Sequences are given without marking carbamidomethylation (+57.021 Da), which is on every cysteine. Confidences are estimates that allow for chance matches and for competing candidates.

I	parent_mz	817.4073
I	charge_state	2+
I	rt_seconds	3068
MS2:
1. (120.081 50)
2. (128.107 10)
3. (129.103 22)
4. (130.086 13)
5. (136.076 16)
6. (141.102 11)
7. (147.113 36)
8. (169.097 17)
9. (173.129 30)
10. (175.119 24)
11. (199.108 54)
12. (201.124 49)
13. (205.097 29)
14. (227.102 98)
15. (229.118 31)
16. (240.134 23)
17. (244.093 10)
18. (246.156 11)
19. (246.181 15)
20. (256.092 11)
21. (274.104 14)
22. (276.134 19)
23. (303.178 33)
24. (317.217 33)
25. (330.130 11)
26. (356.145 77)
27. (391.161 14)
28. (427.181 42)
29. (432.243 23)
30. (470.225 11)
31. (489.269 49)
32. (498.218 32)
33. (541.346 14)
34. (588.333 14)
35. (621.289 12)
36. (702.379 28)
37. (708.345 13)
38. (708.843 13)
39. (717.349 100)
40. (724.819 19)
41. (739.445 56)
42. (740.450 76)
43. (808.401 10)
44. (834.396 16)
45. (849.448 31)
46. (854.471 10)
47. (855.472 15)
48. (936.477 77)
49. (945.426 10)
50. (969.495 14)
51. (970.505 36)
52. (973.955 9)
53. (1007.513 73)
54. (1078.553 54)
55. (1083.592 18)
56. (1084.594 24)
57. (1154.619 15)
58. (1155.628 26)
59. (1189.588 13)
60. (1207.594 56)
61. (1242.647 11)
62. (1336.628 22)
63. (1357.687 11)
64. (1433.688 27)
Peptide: VTPEEAASFNVGDAVK [firm, 99%]
Modifications: none
Elemental formula: C71H112N18O26
Theoretical neutral mass: 1632.7995 Da
Precursor error: +0.3 ppm
Matched intensity: 64%
Cleavages seen: 14 of 15
Organism: Myxococcus xanthus
Precursor neutral mass: 1632.800 Da
Order not fixed by the main ion series: V1-T2
Peak labels: {"120.081": "imm(F)", "129.103": "y1-H2O+", "130.086": "y1-NH3+", "147.113": "y1+", "173.129": "a2+", "199.108": "internal-TP", "201.124": "b2+", "227.102": "internal-PE", "244.093": "internal-GDA", "246.181": "y2+", "317.217": "y3+", "330.130": "internal-EEA", "356.145": "internal-PEE", "427.181": "internal-PEEA", "432.243": "y4+", "489.269": "y5+", "498.218": "internal-PEEAA", "588.333": "y6+", "702.379": "y7+", "708.345": "y14-H2O++", "708.843": "y14-NH3++", "717.349": "y14++", "808.401": "p-H2O++", "849.448": "y8+", "936.477": "y9+", "1007.513": "y10+", "1078.553": "y11+", "1189.588": "y12-H2O+", "1207.594": "y12+", "1336.628": "y13+", "1433.688": "y14+"}

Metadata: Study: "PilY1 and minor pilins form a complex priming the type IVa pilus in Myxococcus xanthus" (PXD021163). Sample source (organism): Myxococcus xanthus DK 1622. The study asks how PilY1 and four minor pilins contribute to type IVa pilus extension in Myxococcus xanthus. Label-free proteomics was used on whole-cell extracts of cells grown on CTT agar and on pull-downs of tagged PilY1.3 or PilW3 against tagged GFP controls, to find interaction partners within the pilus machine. Experimental condition: strain: DK1622 derivative. Proteolysis was carried out with trypsin. What were the spectra measured on? Q Exactive.